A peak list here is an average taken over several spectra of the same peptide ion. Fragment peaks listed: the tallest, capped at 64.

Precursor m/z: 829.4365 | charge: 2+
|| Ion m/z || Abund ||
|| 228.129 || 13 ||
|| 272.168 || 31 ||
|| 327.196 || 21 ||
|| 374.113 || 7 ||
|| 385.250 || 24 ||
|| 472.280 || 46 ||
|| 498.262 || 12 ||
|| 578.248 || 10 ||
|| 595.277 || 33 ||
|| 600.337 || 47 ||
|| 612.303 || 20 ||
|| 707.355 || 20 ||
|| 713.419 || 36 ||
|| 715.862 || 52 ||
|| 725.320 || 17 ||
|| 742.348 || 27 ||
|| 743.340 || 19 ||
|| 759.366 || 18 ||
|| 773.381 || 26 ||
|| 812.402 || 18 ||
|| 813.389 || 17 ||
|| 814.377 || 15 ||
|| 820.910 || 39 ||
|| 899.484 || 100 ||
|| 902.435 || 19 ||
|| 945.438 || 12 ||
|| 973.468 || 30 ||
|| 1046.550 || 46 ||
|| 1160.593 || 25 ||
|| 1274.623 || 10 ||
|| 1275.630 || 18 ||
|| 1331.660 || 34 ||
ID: LNVGNNFADLQSLPR
Conf.: 0.99
Lower-ranked matches: none close
Explained intensity: 83%; Order not fixed by the main ion series: L1-N2, A8-D9, P14-R15
Fragment assignments:
y8 899.48
y13++ 715.86
y5 600.34
y4 472.28
y9 1046.55
precursor-NH3++ 820.91
y6 713.42
y12 1331.66
b6-NH3 595.28
y2 272.17
b7-NH3 742.35
y10 1160.59
y3 385.25
b3 327.20
b6 612.30
y13-NH3++ 707.36
b7-NH3 isotope 743.34
b8-H2O 812.40
b7 759.37
b8-NH3 813.39
b2 228.13
b9 945.44
b5 498.26
y11 1274.62

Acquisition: Organism: Zea mays. The technique used to fragment the peptides was CID.